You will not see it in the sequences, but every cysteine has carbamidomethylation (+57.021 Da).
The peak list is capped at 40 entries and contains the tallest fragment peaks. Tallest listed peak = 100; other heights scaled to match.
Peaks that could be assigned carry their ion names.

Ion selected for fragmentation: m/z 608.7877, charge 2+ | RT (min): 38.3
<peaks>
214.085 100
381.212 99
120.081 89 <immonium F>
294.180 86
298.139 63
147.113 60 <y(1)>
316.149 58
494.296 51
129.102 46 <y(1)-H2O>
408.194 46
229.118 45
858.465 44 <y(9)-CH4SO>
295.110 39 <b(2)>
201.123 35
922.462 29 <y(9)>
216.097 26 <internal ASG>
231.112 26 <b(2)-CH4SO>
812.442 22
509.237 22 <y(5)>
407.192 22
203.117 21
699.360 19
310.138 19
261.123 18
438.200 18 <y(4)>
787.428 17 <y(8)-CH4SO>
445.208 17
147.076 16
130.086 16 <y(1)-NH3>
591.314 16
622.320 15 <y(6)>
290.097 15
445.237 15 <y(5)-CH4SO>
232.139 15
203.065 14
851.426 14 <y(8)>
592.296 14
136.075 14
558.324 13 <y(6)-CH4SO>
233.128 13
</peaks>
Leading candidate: FM(ox)ATQIASGM(ox)K
Confidence: 99%
Molecular formula: C51H85N13O17S2 | Intensity explained: 37% | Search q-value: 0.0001 | From protein: Discoidin domain-containing receptor 2 (DDR2, Q16832) | Position in protein: 689-699

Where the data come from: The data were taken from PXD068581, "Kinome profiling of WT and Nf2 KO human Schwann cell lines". Source organism: Homo sapiens. The sample: strain: hTERT ipn02.3 2lambda Schwann cell line; material: cultured Schwann cells; genotype: NF2 knockout; clone: NF2 knockout clone 3; medium: DMEM with 10% fetal bovine serum; extract: multiplexed kinase inhibitor bead (MIB) enrichment. Digested with trypsin. Measured on Q Exactive HF (HCD).